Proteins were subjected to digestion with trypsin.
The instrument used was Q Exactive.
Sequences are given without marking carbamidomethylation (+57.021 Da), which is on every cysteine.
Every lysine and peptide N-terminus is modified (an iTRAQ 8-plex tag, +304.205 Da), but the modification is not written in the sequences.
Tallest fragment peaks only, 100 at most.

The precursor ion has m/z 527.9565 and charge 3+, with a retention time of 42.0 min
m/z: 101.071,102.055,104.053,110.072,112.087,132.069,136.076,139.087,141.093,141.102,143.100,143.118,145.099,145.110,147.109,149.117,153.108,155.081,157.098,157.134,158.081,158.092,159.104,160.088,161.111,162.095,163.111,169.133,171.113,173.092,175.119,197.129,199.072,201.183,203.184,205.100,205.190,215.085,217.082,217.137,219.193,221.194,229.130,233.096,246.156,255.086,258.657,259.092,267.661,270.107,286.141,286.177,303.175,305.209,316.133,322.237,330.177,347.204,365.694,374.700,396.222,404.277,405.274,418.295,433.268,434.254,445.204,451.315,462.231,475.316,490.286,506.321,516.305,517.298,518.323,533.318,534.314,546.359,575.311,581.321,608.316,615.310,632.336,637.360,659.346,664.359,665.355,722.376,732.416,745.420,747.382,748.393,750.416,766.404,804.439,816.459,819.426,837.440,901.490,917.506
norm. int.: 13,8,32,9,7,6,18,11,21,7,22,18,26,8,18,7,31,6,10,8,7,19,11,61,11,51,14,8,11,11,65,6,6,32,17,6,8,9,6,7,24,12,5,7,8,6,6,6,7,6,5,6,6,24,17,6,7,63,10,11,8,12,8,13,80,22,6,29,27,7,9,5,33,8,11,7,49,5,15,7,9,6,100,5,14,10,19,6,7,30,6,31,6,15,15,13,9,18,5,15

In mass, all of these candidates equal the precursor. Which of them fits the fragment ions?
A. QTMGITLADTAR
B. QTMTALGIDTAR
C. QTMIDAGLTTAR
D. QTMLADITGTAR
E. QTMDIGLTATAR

B, QTMTALGIDTAR.

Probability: 99%
Fragment ions: y6+ at 632.336, b1+ at 433.268, y1+ at 175.119, y3+ at 347.204, b2+ at 534.314, b2-H2O+ at 516.305, imm(M) at 104.053, b4-H2O+ at 748.393, y7+ at 745.420, y4+ at 462.231, b3+ at 665.355, y1-NH3+ at 158.092, internal LG-CO at 143.118, b5+ at 837.440, y9+ at 917.506, b4+ at 766.404, y5+ at 575.311, y8+ at 816.459, imm(Q) at 101.071, internal TA at 173.092, internal LG at 171.113, internal TM-H2O at 215.085, b5-H2O+ at 819.426, y2+ at 246.156, a1+ at 405.274, b2-NH3+ at 517.298, imm(R-NH3) at 112.087, y3-NH3+ at 330.177, internal TM at 233.096, internal TM-CO at 205.100, y4-NH3+ at 445.204, internal DT at 217.082, internal DT-H2O at 199.072, internal TAL at 286.177, y6-NH3+ at 615.310, internal TA-H2O at 155.081, internal GID at 286.141, a2+ at 506.321, y2-NH3+ at 229.130, a3+ at 637.360